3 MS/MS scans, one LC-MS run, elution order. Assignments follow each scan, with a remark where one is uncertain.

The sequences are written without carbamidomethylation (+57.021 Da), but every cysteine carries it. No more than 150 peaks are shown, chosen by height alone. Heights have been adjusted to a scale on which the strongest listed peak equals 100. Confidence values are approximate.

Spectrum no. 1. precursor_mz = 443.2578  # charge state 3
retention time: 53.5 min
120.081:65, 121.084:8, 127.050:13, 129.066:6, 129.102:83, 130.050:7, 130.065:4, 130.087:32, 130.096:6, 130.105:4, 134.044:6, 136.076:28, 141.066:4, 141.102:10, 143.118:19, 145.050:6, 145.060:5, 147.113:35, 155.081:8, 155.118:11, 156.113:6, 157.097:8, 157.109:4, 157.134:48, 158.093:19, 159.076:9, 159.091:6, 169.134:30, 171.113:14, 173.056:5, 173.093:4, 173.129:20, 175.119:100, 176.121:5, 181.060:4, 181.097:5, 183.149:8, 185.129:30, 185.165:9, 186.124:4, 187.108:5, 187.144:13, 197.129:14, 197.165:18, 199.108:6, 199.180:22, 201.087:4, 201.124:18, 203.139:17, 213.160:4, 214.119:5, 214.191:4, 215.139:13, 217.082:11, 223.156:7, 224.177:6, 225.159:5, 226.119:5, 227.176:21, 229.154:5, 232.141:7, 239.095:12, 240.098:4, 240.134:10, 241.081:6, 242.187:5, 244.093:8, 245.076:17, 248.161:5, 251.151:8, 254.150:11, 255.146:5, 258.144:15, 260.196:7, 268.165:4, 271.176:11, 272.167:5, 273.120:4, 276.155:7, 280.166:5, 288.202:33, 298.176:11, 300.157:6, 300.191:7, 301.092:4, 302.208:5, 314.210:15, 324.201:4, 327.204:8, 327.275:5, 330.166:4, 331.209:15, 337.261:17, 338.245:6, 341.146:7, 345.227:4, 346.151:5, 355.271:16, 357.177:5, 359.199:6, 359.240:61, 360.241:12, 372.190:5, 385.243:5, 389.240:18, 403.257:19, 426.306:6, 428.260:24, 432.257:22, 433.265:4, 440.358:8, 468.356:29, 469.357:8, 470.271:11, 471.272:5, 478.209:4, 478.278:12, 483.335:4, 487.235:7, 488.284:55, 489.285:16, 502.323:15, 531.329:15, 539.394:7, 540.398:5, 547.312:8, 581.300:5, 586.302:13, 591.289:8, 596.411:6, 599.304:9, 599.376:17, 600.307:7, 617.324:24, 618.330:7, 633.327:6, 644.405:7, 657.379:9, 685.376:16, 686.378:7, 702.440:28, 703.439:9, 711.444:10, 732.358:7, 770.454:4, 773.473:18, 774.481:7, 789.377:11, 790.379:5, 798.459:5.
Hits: unassigned
Measured neutral mass: 1326.752 Da

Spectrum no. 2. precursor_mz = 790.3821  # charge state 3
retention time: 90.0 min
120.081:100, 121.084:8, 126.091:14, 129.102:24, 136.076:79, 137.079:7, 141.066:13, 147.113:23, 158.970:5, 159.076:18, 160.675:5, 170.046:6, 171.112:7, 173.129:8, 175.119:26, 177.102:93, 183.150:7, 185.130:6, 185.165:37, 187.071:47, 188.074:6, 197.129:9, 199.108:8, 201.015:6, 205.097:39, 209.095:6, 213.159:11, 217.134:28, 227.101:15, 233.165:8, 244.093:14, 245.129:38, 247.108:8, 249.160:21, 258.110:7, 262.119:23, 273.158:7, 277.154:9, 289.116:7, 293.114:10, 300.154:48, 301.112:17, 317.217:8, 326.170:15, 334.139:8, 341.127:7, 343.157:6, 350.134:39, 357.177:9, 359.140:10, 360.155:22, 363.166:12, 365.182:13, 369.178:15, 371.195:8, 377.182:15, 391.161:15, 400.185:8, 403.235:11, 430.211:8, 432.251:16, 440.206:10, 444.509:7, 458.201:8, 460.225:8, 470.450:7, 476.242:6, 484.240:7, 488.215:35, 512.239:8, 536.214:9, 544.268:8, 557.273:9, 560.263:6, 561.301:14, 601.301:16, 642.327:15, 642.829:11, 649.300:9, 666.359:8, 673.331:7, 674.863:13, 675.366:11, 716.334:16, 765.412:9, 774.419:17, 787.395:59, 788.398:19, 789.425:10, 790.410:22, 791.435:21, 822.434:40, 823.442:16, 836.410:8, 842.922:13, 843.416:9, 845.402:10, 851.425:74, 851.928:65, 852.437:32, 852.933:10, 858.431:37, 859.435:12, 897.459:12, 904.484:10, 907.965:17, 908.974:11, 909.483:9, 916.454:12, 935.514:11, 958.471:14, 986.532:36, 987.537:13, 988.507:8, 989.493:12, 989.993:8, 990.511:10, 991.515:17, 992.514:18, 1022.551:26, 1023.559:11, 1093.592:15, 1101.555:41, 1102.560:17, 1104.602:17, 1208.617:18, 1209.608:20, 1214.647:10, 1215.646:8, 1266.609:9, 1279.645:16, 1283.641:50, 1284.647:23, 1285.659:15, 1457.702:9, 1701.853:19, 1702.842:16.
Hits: {"GFGEYIPFDQIDKAPEEKER picked at isotope +1": "90%"}
Elemental formula: C107H158N26O35 | Measured neutral mass: 2368.124 Da (M+1 peak)
Fragment matches: 175.119 y1, 432.251 y3, 561.301 y4, 787.395 y6, 858.431 y7, 986.532 y8, 1101.555 y9, 1214.647 y10, 1457.702 y12, 1701.853 y14, 851.425 y14++, 907.965 y15++, 989.493 y16++, 205.097 b2, 262.119 b3, 391.161 b4, 544.268 y4-NH3, 842.922 y14-NH3++, 536.214 b5-H2O, 649.300 b6-H2O, 177.102 a2, 363.166 a4, 334.139 internal-FGE, 350.134 internal-GEY, 357.177 internal-DQI, 360.155 internal-PFD, 484.240 internal-PEEK, 488.215 internal-PFDQ, 601.301 internal-PFDQI, 120.081 imm. F, 136.076 imm. Y, 121.084 imm. F isotope, 137.079 imm. Y isotope, 788.398 y6 isotope, 851.928 y14++ isotope, 852.437 y14++ 2nd isotope, 852.933 y14++ 3rd isotope, 859.435 y7 isotope, 987.537 y8 isotope, 989.993 y16++ isotope, 1102.560 y9 isotope, 1215.646 y10 isotope

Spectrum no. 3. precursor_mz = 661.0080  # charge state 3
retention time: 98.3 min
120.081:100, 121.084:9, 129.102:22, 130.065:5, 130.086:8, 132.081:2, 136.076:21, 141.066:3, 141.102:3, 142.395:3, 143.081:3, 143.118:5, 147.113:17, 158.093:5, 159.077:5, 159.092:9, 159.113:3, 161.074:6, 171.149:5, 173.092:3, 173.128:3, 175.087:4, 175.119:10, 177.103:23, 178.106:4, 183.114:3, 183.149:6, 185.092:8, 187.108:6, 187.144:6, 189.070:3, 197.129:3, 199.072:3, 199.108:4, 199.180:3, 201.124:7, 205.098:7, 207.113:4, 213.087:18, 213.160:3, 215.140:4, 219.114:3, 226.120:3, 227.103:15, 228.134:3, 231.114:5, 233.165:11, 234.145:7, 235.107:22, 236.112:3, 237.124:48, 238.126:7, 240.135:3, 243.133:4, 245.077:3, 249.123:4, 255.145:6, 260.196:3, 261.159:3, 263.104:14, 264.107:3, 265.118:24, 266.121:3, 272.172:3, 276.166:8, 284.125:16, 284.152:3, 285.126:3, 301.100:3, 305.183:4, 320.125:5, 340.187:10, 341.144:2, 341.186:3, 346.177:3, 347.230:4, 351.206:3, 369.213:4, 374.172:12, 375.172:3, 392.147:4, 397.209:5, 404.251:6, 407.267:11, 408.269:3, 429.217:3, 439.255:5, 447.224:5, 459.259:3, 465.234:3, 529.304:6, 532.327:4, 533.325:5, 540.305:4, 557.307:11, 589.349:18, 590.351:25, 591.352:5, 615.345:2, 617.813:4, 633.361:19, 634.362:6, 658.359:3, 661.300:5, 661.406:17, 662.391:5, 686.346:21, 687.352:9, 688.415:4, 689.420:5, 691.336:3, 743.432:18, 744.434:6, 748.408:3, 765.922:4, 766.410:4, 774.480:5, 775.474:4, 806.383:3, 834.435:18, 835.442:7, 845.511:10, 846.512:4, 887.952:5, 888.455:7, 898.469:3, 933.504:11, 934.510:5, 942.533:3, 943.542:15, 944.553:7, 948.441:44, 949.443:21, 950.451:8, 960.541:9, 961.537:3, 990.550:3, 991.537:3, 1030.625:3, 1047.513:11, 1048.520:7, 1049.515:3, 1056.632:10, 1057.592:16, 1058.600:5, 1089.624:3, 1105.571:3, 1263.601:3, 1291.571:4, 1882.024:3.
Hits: {"RGETIEFDVVSNPEFLK picked at isotope +1": "99%"}
Elemental formula: C89H138N22O29 | Measured neutral mass: 1980.002 Da (M+1 peak)
Fragment matches: 147.113 y1, 260.196 y2, 407.267 y3, 633.361 y5, 834.435 y7, 933.504 y8, 557.307 b5, 686.346 b6, 948.441 b8, 1047.513 b9, 129.102 y1-H2O, 130.086 y1-NH3, 615.345 y5-H2O, 341.144 internal-NPE, 374.172 internal-PEF, 392.147 internal-EFD, 120.081 imm. F, 121.084 imm. F isotope, 375.172 internal-PEF isotope, 408.269 y3 isotope, 634.362 y5 isotope, 687.352 b6 isotope, 835.442 y7 isotope, 934.510 y8 isotope, 949.443 b8 isotope, 950.451 b8 2nd isotope, 1048.520 b9 isotope, 1049.515 b9 2nd isotope

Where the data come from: Digestion: trypsin. Instrument and fragmentation method: Q Exactive, HCD.